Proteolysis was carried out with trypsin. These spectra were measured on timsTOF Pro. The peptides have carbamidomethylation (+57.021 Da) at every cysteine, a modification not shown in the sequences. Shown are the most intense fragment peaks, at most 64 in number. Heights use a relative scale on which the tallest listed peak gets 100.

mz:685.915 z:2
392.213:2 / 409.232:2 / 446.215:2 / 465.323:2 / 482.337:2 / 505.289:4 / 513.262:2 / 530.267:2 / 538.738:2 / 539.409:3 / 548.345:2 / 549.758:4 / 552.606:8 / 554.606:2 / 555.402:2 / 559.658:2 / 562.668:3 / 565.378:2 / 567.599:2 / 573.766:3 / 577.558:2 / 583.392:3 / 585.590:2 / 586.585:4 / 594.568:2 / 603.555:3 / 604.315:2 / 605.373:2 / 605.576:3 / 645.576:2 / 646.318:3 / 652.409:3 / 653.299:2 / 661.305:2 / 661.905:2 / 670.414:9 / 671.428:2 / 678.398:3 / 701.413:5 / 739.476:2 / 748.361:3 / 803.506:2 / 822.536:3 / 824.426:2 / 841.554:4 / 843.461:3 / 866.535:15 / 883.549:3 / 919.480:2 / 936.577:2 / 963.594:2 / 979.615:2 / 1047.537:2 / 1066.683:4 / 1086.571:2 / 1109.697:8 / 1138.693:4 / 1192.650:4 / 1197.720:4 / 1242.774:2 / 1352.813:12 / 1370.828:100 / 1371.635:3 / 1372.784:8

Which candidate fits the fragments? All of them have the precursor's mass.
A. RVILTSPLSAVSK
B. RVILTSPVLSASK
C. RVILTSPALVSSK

(B)

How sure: 0.99
Annotation: y4 (392.213), b4-NH3 (465.323), b4 (482.337), y5 (505.289), b5-H2O (565.378), b5 (583.392), b6-H2O (652.409), b6 (670.414), y7 (701.413), b8 (866.535), b9 (979.615), y12-NH3 (1197.720), prec (1370.828)